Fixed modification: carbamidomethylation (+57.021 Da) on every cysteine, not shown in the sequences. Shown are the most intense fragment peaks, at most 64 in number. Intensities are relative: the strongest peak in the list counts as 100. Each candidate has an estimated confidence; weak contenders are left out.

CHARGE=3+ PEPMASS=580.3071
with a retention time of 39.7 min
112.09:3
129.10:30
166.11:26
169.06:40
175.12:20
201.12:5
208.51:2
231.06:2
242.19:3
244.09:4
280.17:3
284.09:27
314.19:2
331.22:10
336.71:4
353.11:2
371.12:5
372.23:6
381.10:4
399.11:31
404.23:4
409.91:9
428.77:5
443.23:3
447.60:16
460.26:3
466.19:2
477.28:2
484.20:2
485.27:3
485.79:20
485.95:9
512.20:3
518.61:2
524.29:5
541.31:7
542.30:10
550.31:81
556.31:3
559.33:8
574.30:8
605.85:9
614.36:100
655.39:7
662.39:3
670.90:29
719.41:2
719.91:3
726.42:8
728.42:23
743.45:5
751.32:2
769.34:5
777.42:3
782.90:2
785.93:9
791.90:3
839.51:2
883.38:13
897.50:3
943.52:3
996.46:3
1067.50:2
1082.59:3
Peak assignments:
* 175.12 = y1
* 331.22 = y2
* 166.11 = y2^2+
* 460.26 = y3
* 559.33 = y4
* 280.17 = y4^2+
* 336.71 = y5^2+
* 743.45 = y6
* 372.23 = y6^2+
* 428.77 = y7^2+
* 485.79 = y8^2+
* 550.31 = y9^2+
* 614.36 = y10^2+
* 670.90 = y11^2+
* 728.42 = y12^2+
* 485.95 = y12^3+
* 785.93 = y13^2+
* 524.29 = y13^3+
* 169.06 = b2
* 284.09 = b3
* 399.11 = b4
* 512.20 = b5
* 769.34 = b7
* 883.38 = b8
* 996.46 = b9
* 1067.50 = b10
* 782.90 = b14^2+
* 314.19 = y2-NH3
* 443.23 = y3-NH3
* 542.30 = y4-NH3
* 655.39 = y5-NH3
* 726.42 = y6-NH3
* 839.51 = y7-NH3
* 477.28 = y8-NH3^2+
* 1082.59 = y9-NH3
* 541.31 = y9-H2O^2+
* 605.85 = y10-NH3^2+
* 662.39 = y11-NH3^2+
* 719.41 = y12-H2O^2+
* 719.91 = y12-NH3^2+
* 777.42 = y13-NH3^2+
* 381.10 = b4-H2O
* 751.32 = b7-H2O
* 371.12 = a4
* 484.20 = a5
* 574.30 = parent-H2O^3+
* 231.06 = internal DD
* 242.19 = internal LK
* 244.09 = internal EN
* 485.27 = internal LKEN
* 112.09 = imm. R-NH3
Top hit: AN[Ammonia-loss]DDLKENIAIVERR (leaning, 75%)
Observed mass: 1737.899 Da

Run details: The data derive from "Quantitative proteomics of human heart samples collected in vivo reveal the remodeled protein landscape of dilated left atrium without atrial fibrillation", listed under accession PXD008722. The sample was prepared from Homo sapiens. Sample conditions: material: right atrium biopsy; clinical group: mitral valve regurgitation; fraction: 1. The protease used was trypsin. Instrument: Q Exactive (fragmentation by HCD).